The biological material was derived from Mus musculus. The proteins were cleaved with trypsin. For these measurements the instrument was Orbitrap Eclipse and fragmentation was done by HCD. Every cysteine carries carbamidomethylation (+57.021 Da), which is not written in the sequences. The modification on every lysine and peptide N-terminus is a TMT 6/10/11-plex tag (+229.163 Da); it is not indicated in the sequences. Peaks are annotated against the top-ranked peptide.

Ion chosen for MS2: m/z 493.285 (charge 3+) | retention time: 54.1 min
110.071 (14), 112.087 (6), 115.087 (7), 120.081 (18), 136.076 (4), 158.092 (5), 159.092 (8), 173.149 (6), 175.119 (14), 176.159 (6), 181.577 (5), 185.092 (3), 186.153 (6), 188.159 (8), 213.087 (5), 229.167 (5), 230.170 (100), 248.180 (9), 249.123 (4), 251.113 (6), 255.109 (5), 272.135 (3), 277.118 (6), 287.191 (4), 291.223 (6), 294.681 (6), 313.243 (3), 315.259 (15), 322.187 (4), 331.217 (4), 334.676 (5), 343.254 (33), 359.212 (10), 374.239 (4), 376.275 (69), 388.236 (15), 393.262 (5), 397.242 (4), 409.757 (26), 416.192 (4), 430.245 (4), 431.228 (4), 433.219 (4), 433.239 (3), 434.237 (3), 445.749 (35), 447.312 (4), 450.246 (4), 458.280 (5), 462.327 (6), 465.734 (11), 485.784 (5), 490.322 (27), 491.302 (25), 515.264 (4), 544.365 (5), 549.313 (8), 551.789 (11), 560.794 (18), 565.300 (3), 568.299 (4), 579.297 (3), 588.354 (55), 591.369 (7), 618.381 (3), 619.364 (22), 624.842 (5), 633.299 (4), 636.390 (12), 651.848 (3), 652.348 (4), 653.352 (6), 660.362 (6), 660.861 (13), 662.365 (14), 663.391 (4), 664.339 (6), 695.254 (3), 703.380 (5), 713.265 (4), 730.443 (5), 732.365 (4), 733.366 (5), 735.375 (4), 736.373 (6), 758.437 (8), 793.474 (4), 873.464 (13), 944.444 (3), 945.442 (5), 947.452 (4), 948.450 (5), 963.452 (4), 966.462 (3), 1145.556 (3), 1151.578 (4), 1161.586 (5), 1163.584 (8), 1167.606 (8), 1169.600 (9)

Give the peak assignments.
230.170 intact tag, 376.275 y1+, 588.354 y3+, 445.749 b5++, 343.254 b1+, 490.322 b2+, 491.302 y2+, 619.364 b3+, 120.081 imm F, 315.259 a1+, 388.236 b4++, 873.464 b5-NH3+, 551.789 b7++, 758.437 b4-NH3+, 591.369 a3+, 112.087 imm R-NH3, 462.327 a2+, 294.681 y3++, 703.380 y4+, 433.219 int FER, 568.299 y7++, 430.245 y5++

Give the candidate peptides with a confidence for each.
LFERDPDK
Match probability: 99%
Other candidates: none in contention

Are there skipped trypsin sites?
The count is 1, after R4.

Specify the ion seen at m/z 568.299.
The peak at m/z 568.299 comes from y7++, that is, the last 7 residues (FERDPDK), charge 2+.

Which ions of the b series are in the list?
b1, b2, b3, b4, b5 and b7.